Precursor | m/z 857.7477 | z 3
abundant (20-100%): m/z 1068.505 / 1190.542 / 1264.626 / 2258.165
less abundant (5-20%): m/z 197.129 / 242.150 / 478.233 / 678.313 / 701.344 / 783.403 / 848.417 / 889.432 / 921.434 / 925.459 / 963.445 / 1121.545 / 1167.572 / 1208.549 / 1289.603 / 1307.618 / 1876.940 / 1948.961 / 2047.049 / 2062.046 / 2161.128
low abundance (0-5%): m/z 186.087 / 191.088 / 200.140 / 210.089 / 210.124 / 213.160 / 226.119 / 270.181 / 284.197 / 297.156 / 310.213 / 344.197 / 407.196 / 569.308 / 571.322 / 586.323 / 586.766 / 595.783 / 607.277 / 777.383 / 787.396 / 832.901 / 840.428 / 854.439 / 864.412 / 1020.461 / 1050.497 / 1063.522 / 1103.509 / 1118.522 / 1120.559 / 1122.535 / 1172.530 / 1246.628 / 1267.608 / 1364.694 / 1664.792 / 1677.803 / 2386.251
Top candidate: KAGTEVDFDGTSVPVFGSVAEAMEK
Match confidence: 0.99
Mass error: +0.1 ppm | Matched intensity: 50% | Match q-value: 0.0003 | Measured neutral mass: 2570.221 Da | Order not shown by the fragments: K1-A2, G3-V6, T11-S12, M23-K25
Ions assigned: int. VP (197.129), b2 (200.140), int. PVF (344.197), y3 (407.196), y4 (478.233), b6 (586.323), y5 (607.277), y6 (678.313), b7 (701.344), y7 (777.383), b8 (848.417), y8 (864.412), y9 (921.434), b9 (963.445), b10 (1020.461), y10-H2O (1050.497), y10 (1068.505), b11-H2O (1103.509), y11 (1167.572), b12-H2O (1190.542), b12 (1208.549), y12-H2O (1246.628), y12 (1264.626), b13-H2O (1289.603), b13 (1307.618)

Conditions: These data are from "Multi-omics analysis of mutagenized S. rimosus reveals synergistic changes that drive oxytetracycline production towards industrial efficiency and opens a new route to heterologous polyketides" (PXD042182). This one is from Streptomyces rimosus subsp. rimosus. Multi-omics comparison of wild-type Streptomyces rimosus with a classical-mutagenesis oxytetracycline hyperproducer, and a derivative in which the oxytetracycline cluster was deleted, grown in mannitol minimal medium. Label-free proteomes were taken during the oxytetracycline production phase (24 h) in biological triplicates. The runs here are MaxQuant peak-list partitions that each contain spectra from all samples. Sample conditions: material: cells. Peptides were produced with trypsin as the protease. Recorded on Q Exactive HF. These are deconvoluted peaks, so an ion of higher charge, the precursor included, can appear at its 1+ m/z.